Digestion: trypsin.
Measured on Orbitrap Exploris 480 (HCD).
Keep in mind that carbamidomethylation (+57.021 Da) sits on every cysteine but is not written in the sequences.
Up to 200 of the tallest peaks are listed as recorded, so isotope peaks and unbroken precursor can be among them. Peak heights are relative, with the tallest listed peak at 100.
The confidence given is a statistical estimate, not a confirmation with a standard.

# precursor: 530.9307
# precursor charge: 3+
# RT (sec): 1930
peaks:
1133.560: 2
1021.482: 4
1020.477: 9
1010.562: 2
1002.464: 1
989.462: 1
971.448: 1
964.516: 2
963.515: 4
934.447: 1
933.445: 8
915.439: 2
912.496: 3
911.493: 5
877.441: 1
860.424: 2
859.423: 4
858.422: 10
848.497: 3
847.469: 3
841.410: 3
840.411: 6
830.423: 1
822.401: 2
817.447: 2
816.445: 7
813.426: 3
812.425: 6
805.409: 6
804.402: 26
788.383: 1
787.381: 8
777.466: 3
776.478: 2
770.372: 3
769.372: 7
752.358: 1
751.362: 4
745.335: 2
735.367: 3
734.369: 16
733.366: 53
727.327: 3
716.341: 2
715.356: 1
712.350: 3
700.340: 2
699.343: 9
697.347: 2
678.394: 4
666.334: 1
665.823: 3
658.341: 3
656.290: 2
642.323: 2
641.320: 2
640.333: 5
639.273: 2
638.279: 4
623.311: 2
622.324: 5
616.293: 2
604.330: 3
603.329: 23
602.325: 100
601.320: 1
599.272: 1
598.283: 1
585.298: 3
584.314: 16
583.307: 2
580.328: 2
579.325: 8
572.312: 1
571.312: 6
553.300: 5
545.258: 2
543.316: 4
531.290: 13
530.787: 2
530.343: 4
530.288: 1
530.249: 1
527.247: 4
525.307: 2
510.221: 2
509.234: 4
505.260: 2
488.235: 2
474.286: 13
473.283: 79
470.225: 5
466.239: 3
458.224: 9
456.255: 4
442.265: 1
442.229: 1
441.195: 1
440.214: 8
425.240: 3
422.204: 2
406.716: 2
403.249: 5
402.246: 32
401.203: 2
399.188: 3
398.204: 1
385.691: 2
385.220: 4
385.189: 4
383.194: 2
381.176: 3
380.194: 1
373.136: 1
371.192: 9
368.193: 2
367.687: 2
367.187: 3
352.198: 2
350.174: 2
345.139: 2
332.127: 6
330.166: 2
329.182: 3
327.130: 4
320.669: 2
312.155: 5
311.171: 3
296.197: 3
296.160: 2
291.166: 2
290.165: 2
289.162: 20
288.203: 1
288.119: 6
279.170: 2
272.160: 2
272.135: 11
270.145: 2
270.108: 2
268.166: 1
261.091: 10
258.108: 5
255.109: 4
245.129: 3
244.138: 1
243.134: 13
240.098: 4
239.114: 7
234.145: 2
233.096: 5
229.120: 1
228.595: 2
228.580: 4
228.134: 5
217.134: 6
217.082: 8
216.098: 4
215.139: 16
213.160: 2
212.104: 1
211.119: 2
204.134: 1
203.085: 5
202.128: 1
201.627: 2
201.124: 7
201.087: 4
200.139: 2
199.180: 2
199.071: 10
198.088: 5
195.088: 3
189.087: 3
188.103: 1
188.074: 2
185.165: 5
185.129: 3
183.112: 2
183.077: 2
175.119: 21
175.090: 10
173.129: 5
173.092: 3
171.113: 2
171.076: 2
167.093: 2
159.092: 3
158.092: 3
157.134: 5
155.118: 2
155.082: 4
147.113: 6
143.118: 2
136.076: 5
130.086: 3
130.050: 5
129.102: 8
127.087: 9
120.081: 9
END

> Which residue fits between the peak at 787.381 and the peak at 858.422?
Delta = 71.041; match: alanine (A) (residue mass 71.037).

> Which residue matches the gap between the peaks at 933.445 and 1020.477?
Between the peaks lies a gap of 87.032, matching serine (S), for which the residue mass is 87.032.

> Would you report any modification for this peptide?
No modification to report.

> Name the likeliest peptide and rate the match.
{"LEQSLSEAMEALNR": "near certain, 99%"}

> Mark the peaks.
- y1, 175.12
- y2, 289.16
- y3, 402.25
- y4, 473.28
- y5, 602.33
- y6, 733.37
- y6++, 367.19
- y7, 804.40
- y8, 933.45
- y9, 1020.48
- y10, 1133.56
- b2, 243.13
- b3, 371.19
- b4, 458.22
- b5, 571.31
- b6, 658.34
- b7, 787.38
- b8, 858.42
- b9, 989.46
- y1-NH3, 158.09
- y2-NH3, 272.14
- y3-NH3, 385.22
- y4-NH3, 456.26
- y5-H2O, 584.31
- y5-NH3, 585.30
- y6-H2O, 715.36
- y6-NH3, 716.34
- y8-H2O, 915.44
- y9-H2O, 1002.46
- y12-H2O++, 665.82
- b4-H2O, 440.21
- b4-NH3, 441.20
- b5-H2O, 553.30
- b6-H2O, 640.33
- b6-NH3, 641.32
- b7-H2O, 769.37
- b8-H2O, 840.41
- b9-H2O, 971.45
- a2, 215.14
- a5, 543.32
- a8, 830.42
- internal AL-CO, 157.13
- internal EA-CO, 173.09
- internal SL-CO, 173.13
- internal AM-CO, 175.09
- internal EA-H2O, 183.08
- internal SL-H2O, 183.11
- internal AL, 185.13
- internal QS-CO, 188.10
- internal SE-CO, 189.09
- internal QS-H2O, 198.09
- internal SE-H2O, 199.07
- internal LN-CO, 200.14
- internal EA, 201.09
- internal SL, 201.12
- internal AM, 203.09
- internal QS, 216.10
- internal SE, 217.08
- internal LN, 228.13
- internal ME-CO, 233.10
- internal EQ-H2O, 240.10
- internal EQ, 258.11
- internal ME, 261.09
- internal SEA-H2O, 270.11
- internal SEA, 288.12
- internal QSL-H2O, 311.17
- internal LSE-H2O, 312.16
- internal EQS-H2O, 327.13
- internal QSL, 329.18
- internal LSE, 330.17
- internal EAM, 332.13
- internal EQS, 345.14
- internal LSEA, 401.20
- internal SL iso1, 202.13
- b2 iso1, 244.14
- y2 iso1, 290.17
- y6++ iso1, 367.69
- y3 iso1, 403.25
- y4 iso1, 474.29
- b5 iso1, 572.31
- y5 iso1, 603.33
- y5 iso2, 604.33
- y6 iso1, 734.37
- y6 iso2, 735.37
- b7-H2O iso1, 770.37
- b7 iso1, 788.38
- y7 iso1, 805.41
- b8-H2O iso1, 841.41
- b8 iso1, 859.42
- b8 iso2, 860.42
- y8 iso1, 934.45
- y9 iso1, 1021.48

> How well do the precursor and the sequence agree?
The m/z should be 530.9313 in theory, so the error is -1.0 ppm.